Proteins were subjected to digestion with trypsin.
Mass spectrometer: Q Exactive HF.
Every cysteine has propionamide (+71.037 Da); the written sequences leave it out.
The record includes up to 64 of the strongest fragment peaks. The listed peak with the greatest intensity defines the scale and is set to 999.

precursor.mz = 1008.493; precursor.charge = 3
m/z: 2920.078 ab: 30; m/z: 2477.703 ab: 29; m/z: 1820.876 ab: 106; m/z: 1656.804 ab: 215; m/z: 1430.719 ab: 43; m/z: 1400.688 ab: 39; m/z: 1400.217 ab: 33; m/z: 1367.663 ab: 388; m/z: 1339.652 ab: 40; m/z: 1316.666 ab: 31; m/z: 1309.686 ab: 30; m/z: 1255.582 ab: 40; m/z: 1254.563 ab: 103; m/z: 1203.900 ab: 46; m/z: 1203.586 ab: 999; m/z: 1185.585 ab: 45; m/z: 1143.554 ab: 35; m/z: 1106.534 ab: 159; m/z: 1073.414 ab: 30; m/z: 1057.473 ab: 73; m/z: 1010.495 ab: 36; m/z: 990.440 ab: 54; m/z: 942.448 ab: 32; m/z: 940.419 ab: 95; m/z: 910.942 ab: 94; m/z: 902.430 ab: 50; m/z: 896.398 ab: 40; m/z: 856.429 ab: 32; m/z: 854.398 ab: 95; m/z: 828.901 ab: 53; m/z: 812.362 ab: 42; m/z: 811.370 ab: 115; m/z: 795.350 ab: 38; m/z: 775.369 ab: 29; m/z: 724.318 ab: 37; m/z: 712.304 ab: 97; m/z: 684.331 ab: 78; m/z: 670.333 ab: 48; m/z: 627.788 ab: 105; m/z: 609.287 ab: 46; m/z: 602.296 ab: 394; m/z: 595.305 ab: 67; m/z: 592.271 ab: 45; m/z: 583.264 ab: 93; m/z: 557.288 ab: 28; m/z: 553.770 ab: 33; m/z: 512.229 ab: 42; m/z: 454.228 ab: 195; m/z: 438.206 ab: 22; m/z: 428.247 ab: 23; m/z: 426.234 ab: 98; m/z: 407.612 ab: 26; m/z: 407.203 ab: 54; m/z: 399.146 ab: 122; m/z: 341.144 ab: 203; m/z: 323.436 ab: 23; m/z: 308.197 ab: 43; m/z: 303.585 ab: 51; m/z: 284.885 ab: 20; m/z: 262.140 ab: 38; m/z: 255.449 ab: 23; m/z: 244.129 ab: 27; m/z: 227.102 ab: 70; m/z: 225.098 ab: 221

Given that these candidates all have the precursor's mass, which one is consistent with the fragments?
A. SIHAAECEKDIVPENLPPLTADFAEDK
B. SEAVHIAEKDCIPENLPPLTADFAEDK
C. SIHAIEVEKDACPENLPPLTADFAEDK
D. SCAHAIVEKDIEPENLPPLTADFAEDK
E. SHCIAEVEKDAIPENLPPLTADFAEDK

Answer E: SHCIAEVEKDAIPENLPPLTADFAEDK.

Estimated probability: 0.99
Interpreted peaks: 225.10 is b_2, 227.10 is internal PE, 244.13 is y_2-H2O, 262.14 is y_2, 308.20 is internal LPP, 341.14 is internal PEN, 399.15 is b_3, 428.25 is internal KDAI, 454.23 is internal IPEN, 512.23 is b_4, 553.77 is y_10 2+, 583.26 is b_5, 592.27 is b_10 2+, 595.31 is internal PPLTAD, 602.30 is y_11 2+, 609.29 is y_5, 627.79 is b_11 2+, 684.33 is b_12 2+, 712.30 is b_6, 724.32 is y_6, 795.35 is y_7, 811.37 is b_7, 828.90 is y_15 2+, 854.40 is b_15 2+, 896.40 is y_8, 902.43 is b_16-NH3 2+, 910.94 is b_16 2+, 940.42 is b_8, 1106.53 is y_10, 1185.59 is y_11-H2O, 1203.59 is y_11, 1254.56 is b_11, 1316.67 is y_12, 1367.66 is b_12, 1430.72 is y_13, 1656.80 is y_15, 1820.88 is b_16